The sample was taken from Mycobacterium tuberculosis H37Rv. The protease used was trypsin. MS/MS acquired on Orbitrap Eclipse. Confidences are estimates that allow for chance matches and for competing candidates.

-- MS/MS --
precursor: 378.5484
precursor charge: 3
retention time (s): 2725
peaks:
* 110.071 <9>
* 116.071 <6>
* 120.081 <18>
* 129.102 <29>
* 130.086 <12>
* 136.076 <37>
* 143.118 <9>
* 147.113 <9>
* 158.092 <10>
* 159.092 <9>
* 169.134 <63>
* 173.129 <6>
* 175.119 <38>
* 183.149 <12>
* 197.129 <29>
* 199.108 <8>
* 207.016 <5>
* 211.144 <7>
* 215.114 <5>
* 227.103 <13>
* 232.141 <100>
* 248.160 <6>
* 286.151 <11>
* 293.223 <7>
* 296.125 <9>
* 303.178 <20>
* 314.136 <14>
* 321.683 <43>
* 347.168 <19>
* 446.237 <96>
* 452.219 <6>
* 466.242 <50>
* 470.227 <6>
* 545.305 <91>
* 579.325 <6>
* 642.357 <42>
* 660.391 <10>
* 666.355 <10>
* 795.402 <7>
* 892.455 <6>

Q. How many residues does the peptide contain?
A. The peptide has 9 residues.

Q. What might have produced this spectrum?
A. LKPESLYQR
Reliability: 99%

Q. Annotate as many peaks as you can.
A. imm Y (136.076); y1-NH3 (158.092); y1 (175.119); y2-NH3 (286.151); int. PES-H2O (296.125); y2 (303.178); int. PES (314.136); y3 (466.242); y4 (579.325); y5 (666.355); y6 (795.402); y7 (892.455)